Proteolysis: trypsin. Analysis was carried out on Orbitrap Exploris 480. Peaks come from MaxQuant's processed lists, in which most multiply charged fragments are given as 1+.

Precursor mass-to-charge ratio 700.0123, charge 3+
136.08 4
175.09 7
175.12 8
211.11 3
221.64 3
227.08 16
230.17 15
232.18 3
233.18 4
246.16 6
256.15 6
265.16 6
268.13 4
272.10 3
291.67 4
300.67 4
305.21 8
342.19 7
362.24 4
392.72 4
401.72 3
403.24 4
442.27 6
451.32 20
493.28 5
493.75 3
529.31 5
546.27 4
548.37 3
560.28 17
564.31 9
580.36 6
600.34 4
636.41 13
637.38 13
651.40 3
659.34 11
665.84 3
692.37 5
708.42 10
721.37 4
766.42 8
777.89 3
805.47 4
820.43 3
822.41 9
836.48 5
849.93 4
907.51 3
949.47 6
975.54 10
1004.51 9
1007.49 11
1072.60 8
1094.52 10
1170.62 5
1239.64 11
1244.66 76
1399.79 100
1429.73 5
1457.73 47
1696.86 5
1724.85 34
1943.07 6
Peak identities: 175.12 [y1], 246.16 [y2], 442.27 [b5], 529.31 [b6], 600.34 [b7], 136.08 [Y immonium]
Interpretation: GAVLTSAGTYELDASIMDGAR
Conf.: 0.45
Not ruled out: nothing close
Observed mass: 2097.015 Da